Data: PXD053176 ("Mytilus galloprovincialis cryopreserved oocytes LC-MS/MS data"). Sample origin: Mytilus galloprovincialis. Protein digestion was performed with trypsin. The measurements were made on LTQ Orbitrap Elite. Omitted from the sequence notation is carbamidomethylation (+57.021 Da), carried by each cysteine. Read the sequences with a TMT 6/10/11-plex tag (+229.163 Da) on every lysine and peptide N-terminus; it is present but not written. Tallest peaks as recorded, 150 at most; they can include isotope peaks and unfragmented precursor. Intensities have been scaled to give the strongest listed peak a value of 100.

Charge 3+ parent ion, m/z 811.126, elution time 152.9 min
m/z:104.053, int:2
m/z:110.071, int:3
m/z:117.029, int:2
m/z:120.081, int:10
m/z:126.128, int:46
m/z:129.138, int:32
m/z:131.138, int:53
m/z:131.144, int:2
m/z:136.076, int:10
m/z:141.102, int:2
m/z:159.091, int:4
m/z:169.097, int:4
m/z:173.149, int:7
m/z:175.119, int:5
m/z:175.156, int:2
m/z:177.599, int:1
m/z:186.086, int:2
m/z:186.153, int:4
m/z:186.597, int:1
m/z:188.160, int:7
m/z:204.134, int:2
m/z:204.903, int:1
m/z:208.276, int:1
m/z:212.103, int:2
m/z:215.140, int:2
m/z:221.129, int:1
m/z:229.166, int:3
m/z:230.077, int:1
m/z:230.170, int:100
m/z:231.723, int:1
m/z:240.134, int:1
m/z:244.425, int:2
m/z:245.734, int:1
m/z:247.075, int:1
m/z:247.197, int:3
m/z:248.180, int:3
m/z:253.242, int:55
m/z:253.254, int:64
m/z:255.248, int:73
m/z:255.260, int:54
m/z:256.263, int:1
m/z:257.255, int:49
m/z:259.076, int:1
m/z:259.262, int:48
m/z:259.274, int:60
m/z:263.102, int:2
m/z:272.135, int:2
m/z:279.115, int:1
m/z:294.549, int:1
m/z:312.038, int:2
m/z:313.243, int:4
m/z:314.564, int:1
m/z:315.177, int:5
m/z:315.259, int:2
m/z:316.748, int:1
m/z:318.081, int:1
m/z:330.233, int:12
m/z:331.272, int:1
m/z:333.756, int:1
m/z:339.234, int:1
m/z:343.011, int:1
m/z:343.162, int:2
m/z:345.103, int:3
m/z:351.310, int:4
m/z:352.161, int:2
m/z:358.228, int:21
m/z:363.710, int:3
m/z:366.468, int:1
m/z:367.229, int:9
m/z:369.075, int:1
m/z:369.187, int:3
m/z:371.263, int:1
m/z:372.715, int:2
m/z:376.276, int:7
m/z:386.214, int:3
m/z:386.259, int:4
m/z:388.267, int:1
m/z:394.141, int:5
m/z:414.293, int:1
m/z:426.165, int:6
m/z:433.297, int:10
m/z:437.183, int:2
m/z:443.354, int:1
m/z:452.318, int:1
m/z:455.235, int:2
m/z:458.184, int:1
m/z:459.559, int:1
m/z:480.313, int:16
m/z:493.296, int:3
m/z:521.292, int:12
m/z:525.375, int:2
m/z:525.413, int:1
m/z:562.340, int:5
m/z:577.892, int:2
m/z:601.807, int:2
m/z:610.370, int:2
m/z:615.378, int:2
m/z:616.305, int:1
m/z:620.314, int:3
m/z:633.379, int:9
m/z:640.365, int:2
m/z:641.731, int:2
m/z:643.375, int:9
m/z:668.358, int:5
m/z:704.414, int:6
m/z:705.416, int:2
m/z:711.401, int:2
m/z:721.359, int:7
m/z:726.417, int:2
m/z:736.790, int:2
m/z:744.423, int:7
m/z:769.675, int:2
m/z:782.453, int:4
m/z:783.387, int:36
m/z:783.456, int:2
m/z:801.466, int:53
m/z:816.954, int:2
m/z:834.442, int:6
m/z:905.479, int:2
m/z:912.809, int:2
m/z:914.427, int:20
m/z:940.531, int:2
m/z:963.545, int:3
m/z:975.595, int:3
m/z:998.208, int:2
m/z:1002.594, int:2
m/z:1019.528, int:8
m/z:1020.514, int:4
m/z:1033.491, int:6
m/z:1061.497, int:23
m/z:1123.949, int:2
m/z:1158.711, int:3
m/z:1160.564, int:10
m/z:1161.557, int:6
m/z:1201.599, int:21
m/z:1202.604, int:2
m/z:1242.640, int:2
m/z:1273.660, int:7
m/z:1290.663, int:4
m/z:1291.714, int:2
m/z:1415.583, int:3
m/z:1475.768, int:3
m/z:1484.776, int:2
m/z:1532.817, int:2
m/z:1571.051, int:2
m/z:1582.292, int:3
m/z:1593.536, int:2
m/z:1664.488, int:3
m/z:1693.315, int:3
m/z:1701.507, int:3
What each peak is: imm. M 104.053, imm. F 120.081, tag reporter 126.128, tag reporter 129.138, tag reporter 131.138, tag reporter 131.144, imm. Y 136.076, intact tag 230.170, internal PAA 240.134, a1 330.233, b1 358.228, y1 376.276, internal FDM 394.141, internal YFD 426.165, y2 433.297, a2 493.296, b2 521.292, y3 562.340, y4 633.379, a3 640.365, b3 668.358, y5 704.414, y5 M+1 705.416, b4 783.387, y6 801.466, b5 914.427, b6 1061.497, b7 1160.564, b8 1273.660
Leading candidate: QYFDMFVLKPAAEGK
Estimated probability: 0.99
Share of listed intensity explained: 41%; Precursor neutral mass: 2430.356 Da